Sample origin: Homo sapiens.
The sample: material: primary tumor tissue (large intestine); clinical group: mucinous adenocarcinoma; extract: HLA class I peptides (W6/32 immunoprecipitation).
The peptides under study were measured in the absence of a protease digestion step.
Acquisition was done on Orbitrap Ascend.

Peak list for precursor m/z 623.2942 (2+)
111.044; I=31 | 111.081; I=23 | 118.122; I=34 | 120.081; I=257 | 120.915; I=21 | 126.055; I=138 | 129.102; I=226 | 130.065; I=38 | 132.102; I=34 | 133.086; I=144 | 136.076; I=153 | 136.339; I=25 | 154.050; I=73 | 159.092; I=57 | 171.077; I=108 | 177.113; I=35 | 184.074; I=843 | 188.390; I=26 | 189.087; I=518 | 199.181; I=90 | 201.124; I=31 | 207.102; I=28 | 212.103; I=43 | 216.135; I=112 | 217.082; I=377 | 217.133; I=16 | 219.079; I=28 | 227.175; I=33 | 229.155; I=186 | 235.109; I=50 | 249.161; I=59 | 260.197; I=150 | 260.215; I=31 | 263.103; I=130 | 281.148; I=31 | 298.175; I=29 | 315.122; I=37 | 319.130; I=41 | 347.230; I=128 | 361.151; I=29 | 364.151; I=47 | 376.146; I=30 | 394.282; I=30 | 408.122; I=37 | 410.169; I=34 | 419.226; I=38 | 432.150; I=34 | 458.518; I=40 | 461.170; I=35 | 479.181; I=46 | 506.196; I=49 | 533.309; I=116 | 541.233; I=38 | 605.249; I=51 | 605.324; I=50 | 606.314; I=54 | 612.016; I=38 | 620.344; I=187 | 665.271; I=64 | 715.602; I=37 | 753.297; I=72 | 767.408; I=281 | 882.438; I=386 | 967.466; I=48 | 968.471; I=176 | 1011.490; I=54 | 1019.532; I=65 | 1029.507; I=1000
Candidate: SEFDFSWSKI
Assignment confidence: confident, 99%
PTMs: none | Elemental formula: C59H80N12O18 | Calculated monoisotopic mass: 1244.5714 Da | Precursor error: +2.0 ppm | Share of listed intensity explained: 53% | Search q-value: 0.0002 | Source protein: ATP-dependent RNA helicase DDX18 (DDX18, Q9NVP1) | Residues: 549-558 | Measured neutral mass: 1244.574 Da
Peak annotations: 132.102 -> y1, 260.197 -> y2, 347.230 -> y3, 533.309 -> y4, 620.344 -> y5, 767.408 -> y6, 882.438 -> y7, 1029.507 -> y8, 217.082 -> b2, 364.151 -> b3, 479.181 -> b4, 1011.490 -> y8-18, 461.170 -> b4-18, 189.087 -> a2, 216.135 -> int. SK, 235.109 -> int. FS, 263.103 -> int. FD, 361.151 -> int. SWS, 410.169 -> int. FDF, 120.081 -> imm. F, 159.092 -> imm. W